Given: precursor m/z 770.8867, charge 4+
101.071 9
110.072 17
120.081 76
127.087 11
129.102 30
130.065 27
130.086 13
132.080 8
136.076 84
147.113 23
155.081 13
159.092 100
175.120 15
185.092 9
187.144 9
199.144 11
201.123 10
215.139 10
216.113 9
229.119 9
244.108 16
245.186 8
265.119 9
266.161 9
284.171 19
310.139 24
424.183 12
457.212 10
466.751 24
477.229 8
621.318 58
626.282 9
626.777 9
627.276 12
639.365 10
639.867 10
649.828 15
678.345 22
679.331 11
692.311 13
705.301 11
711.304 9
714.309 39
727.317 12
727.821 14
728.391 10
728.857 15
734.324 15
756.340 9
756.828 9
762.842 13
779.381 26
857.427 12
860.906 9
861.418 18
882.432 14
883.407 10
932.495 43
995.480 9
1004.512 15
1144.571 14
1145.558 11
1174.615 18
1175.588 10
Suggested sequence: [-17.0265]-QVFKELEFLGWYTTGGPPDPSDIHVHK, probability 99%
Modified residues: cyclisation to pyroglutamate on the N-terminus; Bonds covered: 14 of 26; From protein: COP9 signalosome complex subunit 6 (COPS6, Q7L5N1); Position in protein: 114-140; Protein's organism: Homo sapiens; Stretches of unproven order: Q1-L6, L9-G10, P18-D19, P20-V25
Peak assignments: {"imm(Q)": 101.071, "imm(H)": 110.072, "imm(F)": 120.081, "int(GP-CO)": 127.087, "y1-H2O": 129.102, "y1-NH3": 130.086, "imm(Y)": 136.076, "y1": 147.113, "int(GP)": 155.081, "imm(W)": 159.092, "int(PS)": 185.092, "int(DI-CO)": 201.123, "int(GW-CO)": 216.113, "int(DI)": 229.119, "int(GW)": 244.108, "int(YT)": 265.119, "y2-H2O": 266.161, "y2": 284.171, "int(PPD)": 310.139, "y8^2": 466.751, "y11^2": 621.318, "y12^2": 649.828, "y13^2": 678.345, "b6": 728.391, "y14^2": 728.857, "y15^2": 779.381, "b7": 857.427, "y16^2": 860.906, "y8": 932.495, "b8": 1004.512, "y10": 1144.571, "b10": 1174.615}

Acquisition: The analysed material came from Homo sapiens. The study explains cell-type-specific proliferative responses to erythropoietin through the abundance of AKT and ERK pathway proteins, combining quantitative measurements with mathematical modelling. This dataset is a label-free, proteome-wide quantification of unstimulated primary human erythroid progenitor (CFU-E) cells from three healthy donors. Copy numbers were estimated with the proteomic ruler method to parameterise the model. Conditions of this sample: strain: primary erythroid progenitor (CFU-E) cells; material: whole cell lysate; clinical group: healthy donor; treatment: unstimulated, growth factor deprived; method: label-free LC-MS/MS, Q Exactive. Digestion protease: trypsin. Method used for fragmentation: HCD.